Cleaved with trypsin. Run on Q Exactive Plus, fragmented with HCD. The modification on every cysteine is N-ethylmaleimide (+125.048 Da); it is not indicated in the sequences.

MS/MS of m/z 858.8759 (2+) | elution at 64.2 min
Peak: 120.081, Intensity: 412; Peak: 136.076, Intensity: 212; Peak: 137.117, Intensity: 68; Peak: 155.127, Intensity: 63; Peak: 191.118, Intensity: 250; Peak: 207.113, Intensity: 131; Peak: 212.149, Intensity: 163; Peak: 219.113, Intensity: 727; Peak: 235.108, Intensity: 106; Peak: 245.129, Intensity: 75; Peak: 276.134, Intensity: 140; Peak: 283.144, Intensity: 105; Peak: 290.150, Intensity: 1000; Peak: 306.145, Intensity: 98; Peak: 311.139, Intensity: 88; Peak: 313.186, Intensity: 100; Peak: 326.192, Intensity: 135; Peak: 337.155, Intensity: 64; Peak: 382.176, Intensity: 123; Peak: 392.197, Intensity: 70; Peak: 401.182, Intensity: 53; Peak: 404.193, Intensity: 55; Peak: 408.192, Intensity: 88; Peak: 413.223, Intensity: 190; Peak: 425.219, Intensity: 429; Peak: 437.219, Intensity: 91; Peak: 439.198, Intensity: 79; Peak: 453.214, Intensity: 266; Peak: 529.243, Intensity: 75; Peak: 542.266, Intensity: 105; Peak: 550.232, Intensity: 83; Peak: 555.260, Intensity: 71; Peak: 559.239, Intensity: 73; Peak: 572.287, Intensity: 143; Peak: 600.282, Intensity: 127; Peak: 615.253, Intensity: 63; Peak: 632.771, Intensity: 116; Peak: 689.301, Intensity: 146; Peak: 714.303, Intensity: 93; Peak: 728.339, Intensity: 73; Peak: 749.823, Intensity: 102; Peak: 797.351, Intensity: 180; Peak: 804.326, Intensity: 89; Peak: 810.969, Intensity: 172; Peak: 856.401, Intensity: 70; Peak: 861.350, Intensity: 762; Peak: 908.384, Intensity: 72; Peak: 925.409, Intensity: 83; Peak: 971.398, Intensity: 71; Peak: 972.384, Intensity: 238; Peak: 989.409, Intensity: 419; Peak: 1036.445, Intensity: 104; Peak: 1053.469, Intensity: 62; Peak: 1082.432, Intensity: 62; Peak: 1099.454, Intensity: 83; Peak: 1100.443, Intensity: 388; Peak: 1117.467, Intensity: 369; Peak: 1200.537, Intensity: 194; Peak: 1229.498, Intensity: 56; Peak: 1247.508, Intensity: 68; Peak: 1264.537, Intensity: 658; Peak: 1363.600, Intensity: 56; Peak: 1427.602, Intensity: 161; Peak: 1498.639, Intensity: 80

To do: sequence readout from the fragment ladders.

Precursor: m/z 858.8759; charge: 2+; neutral mass: 1715.737 Da.

y-ion ladder, read starting at the C-terminus, from H2O plus a proton (19.018):
y1 155.127: +136.109 = K(+8.01)
y2 212.149: +57.022 = G
y3 326.192: +114.043 = N
y4 413.223: +87.031 = S
y5 542.266: +129.043 = E
y6 689.301: +147.035 = M(+15.99)
y7 804.326: +115.025 = D
y8 861.350: +57.024 = G
y9 989.409: +128.059 = Q
y10 1117.467: +128.058 = Q
y11 1264.537: +147.070 = F
y12 1427.602: +163.065 = Y
y13 1498.639: +71.037 = A
From the last y ion to the whole peptide (MH+): 218.11 = a gap (could be A + F, in either order)

b series, read from the N-terminus, beginning at a proton (1.007):
b2 219.113: +218.106 = a gap (could be A + F, in either order)
b3 290.150: +71.037 = A
b4 453.214: +163.064 = Y
b5 600.282: +147.068 = F
b6 728.339: +128.057 = Q
b7 856.401: +128.062 = Q

The steps fix [218.106]AYFQQGDM(ox)ESNGK(+8), where a mass stands for residues that they leave open.

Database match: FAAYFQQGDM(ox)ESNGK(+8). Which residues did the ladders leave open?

218.106: FA, 218.106 by calculation
Whole peptide: calculated 1715.734 Da, measured 1715.737.

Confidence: very high
Fragment annotation:
120.081 → imm F
136.076 → imm Y
137.117 → y1-H2O
155.127 → y1
191.118 → a2
207.113 → int(AY-CO)
212.149 → y2
219.113 → b2
235.108 → int(AY)
276.134 → int(FQ)
283.144 → int(YF-CO)
290.150 → b3
306.145 → int(AAY)
311.139 → int(YF)
326.192 → y3
382.176 → int(AYF)
404.193 → int(FQQ)
413.223 → y4
425.219 → a4
439.198 → int(YFQ)
453.214 → b4
542.266 → y5
550.232 → y10-H2O++
559.239 → y10++
572.287 → a5
600.282 → b5
632.771 → y11++
689.301 → y6
714.303 → y12++
728.339 → b6
749.823 → y13++
797.351 → y8-CH4SO
804.326 → y7
856.401 → b7
861.350 → y8
925.409 → y9-CH4SO
971.398 → y9-H2O
972.384 → y9-NH3
989.409 → y9
1053.469 → y10-CH4SO
1099.454 → y10-H2O
1100.443 → y10-NH3
1117.467 → y10
1200.537 → y11-CH4SO
1247.508 → y11-NH3
1264.537 → y11
1363.600 → y12-CH4SO
1427.602 → y12
1498.639 → y13